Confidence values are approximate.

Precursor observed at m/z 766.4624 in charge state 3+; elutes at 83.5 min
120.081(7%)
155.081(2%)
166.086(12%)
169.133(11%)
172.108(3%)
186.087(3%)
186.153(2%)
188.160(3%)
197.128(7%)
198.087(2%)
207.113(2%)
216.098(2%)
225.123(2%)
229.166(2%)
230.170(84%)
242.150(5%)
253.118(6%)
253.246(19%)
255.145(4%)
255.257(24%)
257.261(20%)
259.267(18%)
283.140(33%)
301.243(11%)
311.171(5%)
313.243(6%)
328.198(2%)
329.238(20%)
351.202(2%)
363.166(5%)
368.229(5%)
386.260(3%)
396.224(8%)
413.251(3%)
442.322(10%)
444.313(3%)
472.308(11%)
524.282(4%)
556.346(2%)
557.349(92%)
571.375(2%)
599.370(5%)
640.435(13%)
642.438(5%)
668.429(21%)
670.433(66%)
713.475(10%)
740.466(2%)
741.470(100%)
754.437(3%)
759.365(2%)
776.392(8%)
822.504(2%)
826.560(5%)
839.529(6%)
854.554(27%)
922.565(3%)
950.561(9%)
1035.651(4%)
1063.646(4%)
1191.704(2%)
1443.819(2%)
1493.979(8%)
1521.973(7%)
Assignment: [+229.1629]-VLDLAIPVNK[+229.1629]PGQLQSF [99%]
Modifications: a TMT 6/10/11-plex tag on the N-terminus and a TMT 6/10/11-plex tag on K10
Theoretical neutral mass: 2296.3560 Da
Intensity explained: 78%
Backbone bonds with an ion: 9 of 16
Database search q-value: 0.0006
Peak annotations:
120.081(7%) imm(F)
155.081(2%) internal-PG
166.086(12%) y1
169.133(11%) internal-PV-CO
172.108(3%) unassigned
186.087(3%) internal-GQ
186.153(2%) unassigned
188.160(3%) unassigned
197.128(7%) internal-PV
198.087(2%) internal-QS-H2O
207.113(2%) unassigned
216.098(2%) internal-QS
225.123(2%) unassigned
229.166(2%) unassigned
230.170(84%) intact tag
242.150(5%) internal-QL
253.118(6%) y2
253.246(19%) unassigned
255.145(4%) unassigned
255.257(24%) unassigned
257.261(20%) unassigned
259.267(18%) unassigned
283.140(33%) internal-PGQ
301.243(11%) a1
311.171(5%) internal-PVN
313.243(6%) unassigned
328.198(2%) unassigned
329.238(20%) b1
351.202(2%) unassigned
363.166(5%) y3-H2O
368.229(5%) unassigned
386.260(3%) unassigned
396.224(8%) internal-PGQL
413.251(3%) unassigned
442.322(10%) b2
444.313(3%) internal-NK[+229.1629]-CO
472.308(11%) internal-NK[+229.1629]
524.282(4%) internal-PGQLQ
556.346(2%) unassigned
557.349(92%) b3
571.375(2%) internal-VNK[+229.1629]
599.370(5%) unassigned
640.435(13%) unassigned
642.438(5%) a4
668.429(21%) internal-PVNK[+229.1629]
670.433(66%) b4
713.475(10%) a5
740.466(2%) unassigned
741.470(100%) b5
754.437(3%) unassigned
759.365(2%) y7-NH3
776.392(8%) y7
822.504(2%) internal-PVNK[+229.1629]PG
826.560(5%) a6
839.529(6%) unassigned
854.554(27%) b6
922.565(3%) unassigned
950.561(9%) unassigned
1035.651(4%) unassigned
1063.646(4%) unassigned
1191.704(2%) unassigned
1443.819(2%) y11
1493.979(8%) a10
1521.973(7%) b10

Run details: The sample was prepared from Lathyrus oleraceus subsp. oleraceus. Recorded for this sample: material: seed protein isolate. Digestion protease: trypsin. The instrument used was Q Exactive.